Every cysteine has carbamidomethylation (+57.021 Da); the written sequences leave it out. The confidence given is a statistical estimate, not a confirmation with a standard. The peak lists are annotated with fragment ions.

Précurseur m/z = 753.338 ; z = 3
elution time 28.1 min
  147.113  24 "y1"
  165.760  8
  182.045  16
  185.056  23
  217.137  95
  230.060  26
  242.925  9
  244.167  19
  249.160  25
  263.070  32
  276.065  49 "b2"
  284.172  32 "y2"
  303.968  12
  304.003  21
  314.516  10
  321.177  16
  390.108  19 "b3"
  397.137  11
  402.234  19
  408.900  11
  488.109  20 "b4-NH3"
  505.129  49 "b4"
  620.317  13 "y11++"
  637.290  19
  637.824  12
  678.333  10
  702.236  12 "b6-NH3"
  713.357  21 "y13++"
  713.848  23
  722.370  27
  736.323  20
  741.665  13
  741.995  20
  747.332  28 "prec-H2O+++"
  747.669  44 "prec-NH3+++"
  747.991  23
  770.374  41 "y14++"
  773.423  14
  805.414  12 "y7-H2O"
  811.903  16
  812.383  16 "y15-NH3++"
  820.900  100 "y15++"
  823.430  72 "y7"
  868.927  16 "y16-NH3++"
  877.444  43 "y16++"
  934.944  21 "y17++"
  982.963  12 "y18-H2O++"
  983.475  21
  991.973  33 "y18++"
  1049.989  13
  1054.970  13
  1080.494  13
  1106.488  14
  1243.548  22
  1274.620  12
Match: CDNDLTNADSNSKPEEAIHK
Assignment confidence: high, 99%
Calculated monoisotopic mass: 2256.9917 Da; Intensity explained: 51%; Bond coverage: 10 of 19; Protein match: Biorientation of chromosomes in cell division 1 like 1 (BOD1L1, A0AAA9T5M5); Measured neutral mass: 2256.992 Da

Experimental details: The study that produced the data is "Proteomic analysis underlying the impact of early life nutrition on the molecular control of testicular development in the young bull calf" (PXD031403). Material from Bos taurus was analysed. The proteins had been digested by trypsin. Acquired on Q Exactive with HCD.